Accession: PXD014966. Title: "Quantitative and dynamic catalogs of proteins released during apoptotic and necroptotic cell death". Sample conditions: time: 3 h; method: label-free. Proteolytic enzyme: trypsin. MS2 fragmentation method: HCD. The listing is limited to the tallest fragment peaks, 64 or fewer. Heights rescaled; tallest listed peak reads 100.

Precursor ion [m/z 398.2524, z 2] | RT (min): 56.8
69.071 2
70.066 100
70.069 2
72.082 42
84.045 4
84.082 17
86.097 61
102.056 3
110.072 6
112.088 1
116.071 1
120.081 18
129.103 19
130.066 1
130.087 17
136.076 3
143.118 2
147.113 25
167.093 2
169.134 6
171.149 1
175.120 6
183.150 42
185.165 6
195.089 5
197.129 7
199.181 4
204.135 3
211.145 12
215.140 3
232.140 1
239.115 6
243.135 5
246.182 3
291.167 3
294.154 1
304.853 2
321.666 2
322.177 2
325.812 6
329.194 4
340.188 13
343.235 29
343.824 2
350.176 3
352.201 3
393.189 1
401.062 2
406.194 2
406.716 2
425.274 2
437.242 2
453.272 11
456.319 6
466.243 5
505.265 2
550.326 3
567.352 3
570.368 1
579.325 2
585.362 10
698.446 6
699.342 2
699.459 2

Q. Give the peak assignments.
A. 70.066 (imm. P), 72.082 (imm. V), 84.045 (imm. E-H2O), 84.082 (imm. K-NH3), 86.097 (imm. L/I), 102.056 (imm. E), 129.103 (y1-H2O), 130.087 (y1-NH3), 147.113 (y1), 169.134 (int PV-CO), 183.150 (a2), 197.129 (int PV), 211.145 (b2), 215.140 (int IE-CO), 243.135 (int IE), 246.182 (y2), 322.177 (b3-H2O), 340.188 (b3), 343.235 (y3), 425.274 (a4), 453.272 (b4), 456.319 (y4), 550.326 (b5), 567.352 (y5-H2O), 585.362 (y5), 698.446 (y6)

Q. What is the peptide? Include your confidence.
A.
1) PIELPVK, 0.99

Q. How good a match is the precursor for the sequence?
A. The calculated value is m/z 398.2524, and the resulting error is +0.1 ppm.